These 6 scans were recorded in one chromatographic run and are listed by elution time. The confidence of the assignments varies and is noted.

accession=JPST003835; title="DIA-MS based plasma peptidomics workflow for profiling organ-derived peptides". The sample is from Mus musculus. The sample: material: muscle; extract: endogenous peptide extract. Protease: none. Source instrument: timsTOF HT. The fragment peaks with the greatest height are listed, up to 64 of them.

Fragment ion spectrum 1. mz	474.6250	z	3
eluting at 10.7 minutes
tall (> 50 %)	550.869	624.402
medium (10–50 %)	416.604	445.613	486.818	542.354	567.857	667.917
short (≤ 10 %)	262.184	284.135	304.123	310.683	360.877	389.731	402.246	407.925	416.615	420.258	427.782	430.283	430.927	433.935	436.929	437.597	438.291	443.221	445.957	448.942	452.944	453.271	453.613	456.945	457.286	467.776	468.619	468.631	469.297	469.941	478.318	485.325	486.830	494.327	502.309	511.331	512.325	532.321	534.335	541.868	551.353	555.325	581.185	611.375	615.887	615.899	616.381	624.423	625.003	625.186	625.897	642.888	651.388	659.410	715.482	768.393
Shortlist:
* SSFKTRVKSRIL, 98%
Modified residues: none
Explained intensity: 61%
Annotation:
mz,ion
416.604,y10+++
427.782,y7-NH3++
445.613,y11+++
467.776,b8++
468.619,precursor-H2O+++
486.818,y8++
541.868,y9-H2O++
542.354,y9-NH3++
550.869,y9++
615.887,y10-NH3++
624.402,y10++
659.410,y11-NH3++
667.917,y11++
715.482,y6

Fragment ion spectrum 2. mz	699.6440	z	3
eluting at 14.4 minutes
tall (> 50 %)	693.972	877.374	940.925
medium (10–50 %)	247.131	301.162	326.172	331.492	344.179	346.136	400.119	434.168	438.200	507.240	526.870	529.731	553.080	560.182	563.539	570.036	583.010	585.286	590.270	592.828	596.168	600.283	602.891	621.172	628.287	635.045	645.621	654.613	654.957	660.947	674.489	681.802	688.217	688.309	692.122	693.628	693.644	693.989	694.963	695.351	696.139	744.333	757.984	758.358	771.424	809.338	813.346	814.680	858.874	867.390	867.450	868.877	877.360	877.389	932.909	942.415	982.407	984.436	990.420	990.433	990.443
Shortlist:
* ESFSMGSRGHMSRSSEPEV, 90%
Modified residues: none
Explained intensity: 32%
Annotation:
mz,ion
247.131,y2
301.162,int(GSR)
326.172,y3-H2O
344.179,y3
346.136,b3-H2O
529.731,b10-H2O++
693.644,precursor-H2O+++
693.972,precursor-NH3+++
758.358,y14++
858.874,y16-NH3++
867.390,y16++
877.374,b16++
940.925,y17++
984.436,y18++
990.420,b18++

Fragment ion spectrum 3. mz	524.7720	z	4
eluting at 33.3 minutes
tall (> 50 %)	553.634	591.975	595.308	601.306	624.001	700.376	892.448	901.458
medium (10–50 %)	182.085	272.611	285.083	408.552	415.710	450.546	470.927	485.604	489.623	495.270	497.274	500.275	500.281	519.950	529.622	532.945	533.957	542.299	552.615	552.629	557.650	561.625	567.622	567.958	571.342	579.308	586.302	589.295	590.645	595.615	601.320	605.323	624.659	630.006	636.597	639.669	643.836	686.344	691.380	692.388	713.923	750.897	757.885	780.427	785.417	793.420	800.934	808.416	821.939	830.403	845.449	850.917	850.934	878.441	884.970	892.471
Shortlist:
* SDDKLRDKAKELWDTLY, 95%
Modified residues: none
Explained intensity: 34%
Annotation:
mz,ion
182.085,y1
415.710,b7++
567.622,b14+++
567.958,b14+++ isotope
579.308,b10++
601.306,b15+++
643.836,b11++
691.380,b12-H2O++
700.376,b12++
793.420,b13++
830.403,b7
850.934,b14++
892.448,b15-H2O++
901.458,b15++

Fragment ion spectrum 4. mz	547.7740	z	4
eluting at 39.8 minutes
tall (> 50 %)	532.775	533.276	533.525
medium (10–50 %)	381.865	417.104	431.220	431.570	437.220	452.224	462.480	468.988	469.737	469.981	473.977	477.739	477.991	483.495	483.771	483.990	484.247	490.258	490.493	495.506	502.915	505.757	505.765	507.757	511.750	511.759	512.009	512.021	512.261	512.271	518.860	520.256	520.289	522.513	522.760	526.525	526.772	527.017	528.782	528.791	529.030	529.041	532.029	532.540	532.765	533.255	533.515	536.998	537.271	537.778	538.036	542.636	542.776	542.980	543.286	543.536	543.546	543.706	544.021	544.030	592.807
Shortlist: unknown

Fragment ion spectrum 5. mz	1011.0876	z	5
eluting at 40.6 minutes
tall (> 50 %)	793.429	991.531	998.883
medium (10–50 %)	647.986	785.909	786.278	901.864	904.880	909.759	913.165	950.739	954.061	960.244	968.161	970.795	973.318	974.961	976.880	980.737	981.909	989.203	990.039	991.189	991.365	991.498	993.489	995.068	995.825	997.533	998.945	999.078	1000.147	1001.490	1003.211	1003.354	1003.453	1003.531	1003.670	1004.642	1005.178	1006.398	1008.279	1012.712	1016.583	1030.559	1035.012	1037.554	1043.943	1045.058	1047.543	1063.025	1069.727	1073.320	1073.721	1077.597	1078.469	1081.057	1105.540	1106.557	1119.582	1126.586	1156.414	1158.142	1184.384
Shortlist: no reliable match

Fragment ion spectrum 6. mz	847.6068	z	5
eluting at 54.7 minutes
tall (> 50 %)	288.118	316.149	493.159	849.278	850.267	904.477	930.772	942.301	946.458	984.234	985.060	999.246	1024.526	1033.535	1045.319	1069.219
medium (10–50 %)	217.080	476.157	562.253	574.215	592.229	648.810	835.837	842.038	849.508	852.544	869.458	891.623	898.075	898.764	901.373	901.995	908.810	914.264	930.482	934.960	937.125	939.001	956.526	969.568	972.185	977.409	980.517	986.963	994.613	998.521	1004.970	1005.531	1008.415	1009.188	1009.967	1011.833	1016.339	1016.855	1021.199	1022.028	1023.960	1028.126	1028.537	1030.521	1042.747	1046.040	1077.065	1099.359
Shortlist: none found